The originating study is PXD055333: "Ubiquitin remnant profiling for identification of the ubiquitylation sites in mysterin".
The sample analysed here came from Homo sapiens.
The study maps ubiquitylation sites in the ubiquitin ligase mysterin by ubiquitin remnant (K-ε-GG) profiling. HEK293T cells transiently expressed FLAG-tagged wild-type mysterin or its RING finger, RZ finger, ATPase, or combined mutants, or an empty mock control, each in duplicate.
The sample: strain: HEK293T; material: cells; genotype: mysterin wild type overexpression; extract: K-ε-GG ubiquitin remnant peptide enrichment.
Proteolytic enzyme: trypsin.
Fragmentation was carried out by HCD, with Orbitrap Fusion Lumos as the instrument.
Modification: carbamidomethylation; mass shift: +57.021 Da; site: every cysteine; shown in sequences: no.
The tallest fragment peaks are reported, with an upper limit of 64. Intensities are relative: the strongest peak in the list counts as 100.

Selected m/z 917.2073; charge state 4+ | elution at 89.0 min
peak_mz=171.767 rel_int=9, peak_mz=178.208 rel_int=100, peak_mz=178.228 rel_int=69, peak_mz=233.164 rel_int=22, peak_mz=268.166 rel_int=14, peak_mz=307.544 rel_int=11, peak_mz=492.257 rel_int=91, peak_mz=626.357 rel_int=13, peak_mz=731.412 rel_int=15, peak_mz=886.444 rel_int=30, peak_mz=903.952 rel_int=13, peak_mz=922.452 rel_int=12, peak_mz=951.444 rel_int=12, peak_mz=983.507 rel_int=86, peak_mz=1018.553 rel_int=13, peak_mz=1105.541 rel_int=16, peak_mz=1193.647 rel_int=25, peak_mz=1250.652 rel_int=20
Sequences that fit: {"FIYGNQDLFATSQSK(+114.04)EFDPLGPLPPGWEK(+114.04)R": "35%"}
Fragment ions:
a(2) 233.16
PLG internal 268.17
y(7)^2 492.26
y(6) 886.44
b(8) 951.44
y(7) 983.51
y(9) 1193.65
y(10) 1250.65